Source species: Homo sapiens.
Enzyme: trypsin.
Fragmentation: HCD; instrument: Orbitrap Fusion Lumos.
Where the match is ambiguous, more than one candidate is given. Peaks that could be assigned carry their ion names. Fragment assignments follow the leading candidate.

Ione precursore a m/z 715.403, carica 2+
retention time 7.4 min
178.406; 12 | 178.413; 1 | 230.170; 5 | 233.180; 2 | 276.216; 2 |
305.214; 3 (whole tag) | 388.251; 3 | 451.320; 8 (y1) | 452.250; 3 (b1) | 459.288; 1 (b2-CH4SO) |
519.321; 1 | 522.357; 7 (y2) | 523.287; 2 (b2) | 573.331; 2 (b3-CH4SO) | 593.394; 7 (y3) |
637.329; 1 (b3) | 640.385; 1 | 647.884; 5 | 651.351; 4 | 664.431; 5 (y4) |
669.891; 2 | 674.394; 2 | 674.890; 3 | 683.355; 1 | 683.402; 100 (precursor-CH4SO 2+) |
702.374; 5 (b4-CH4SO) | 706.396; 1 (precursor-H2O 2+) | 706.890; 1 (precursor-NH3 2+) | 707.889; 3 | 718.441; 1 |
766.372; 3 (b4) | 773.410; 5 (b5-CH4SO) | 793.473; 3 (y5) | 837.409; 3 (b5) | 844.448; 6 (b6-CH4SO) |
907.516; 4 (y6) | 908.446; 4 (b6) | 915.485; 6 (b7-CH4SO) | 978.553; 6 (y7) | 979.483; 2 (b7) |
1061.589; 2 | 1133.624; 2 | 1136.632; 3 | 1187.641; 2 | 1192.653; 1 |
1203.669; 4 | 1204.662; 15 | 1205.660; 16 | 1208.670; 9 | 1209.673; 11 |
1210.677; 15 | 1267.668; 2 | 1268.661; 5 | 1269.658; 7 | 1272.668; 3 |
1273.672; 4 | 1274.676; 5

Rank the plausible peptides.
(+304.21)-M(+15.99)ANEAAAK(+304.21) (confidence 99%)

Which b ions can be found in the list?
b1, b2, b3, b4, b5, b6 and b7.

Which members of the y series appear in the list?
y1, y2, y3, y4, y5, y6 and y7.

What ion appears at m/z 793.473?
m/z 793.473 = y5; the last 5 residues (EAAAK), charge 1+.

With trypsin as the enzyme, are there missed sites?
Zero missed sites.